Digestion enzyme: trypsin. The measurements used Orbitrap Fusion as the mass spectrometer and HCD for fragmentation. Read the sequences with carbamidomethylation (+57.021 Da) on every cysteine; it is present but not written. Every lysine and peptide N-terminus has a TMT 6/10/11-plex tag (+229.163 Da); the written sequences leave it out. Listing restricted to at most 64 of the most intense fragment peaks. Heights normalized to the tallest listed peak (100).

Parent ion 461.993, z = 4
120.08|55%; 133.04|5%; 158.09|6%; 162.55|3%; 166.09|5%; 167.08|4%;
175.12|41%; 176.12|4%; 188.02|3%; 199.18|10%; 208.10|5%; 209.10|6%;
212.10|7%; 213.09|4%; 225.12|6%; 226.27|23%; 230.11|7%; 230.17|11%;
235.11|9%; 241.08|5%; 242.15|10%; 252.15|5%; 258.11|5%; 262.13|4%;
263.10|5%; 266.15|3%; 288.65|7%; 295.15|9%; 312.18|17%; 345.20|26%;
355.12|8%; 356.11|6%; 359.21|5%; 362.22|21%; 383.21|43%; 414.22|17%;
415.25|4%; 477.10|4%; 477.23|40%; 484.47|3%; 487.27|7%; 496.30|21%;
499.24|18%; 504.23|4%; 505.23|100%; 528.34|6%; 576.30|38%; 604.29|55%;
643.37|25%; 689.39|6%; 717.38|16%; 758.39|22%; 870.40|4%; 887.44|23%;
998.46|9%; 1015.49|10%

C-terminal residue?
That is arginine (R).

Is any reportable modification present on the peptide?
Nope.

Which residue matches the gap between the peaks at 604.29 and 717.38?
The step is 113.09; leucine or isoleucine (L/I) has residue mass 113.08 and matches it.

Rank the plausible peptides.
DCVLLQEDFLAHR
Probability correct: 99%
Could also be: n/a

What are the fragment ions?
{"immonium F": 120.08, "immonium C(cam)": 133.04, "y1-NH3": 158.09, "y1": 175.12, "y1 M+1": 176.12, "internal AH": 209.10, "internal QE-CO": 230.11, "cleaved tag": 230.17, "internal DF-CO": 235.11, "internal LQ": 242.15, "internal QE": 258.11, "internal DF": 263.10, "y2-NH3": 295.15, "y2": 312.18, "b1": 345.20, "y3": 383.21, "a2": 477.23, "y4": 496.30, "y8-H2O(2+)": 499.24, "b2": 505.23, "a3": 576.30, "b3": 604.29, "y5": 643.37, "a4": 689.39, "b4": 717.38, "y6": 758.39, "y7-NH3": 870.40, "y7": 887.44, "y8-NH3": 998.46, "y8": 1015.49}

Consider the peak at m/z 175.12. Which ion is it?
The annotation at m/z 175.12 is y1, which stands for the last residue (R), charge 1+.

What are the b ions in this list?
b1, b2, b3 and b4.

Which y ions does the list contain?
y1, y2, y3, y4, y5, y6, y7 and y8.

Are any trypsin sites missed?
It has none.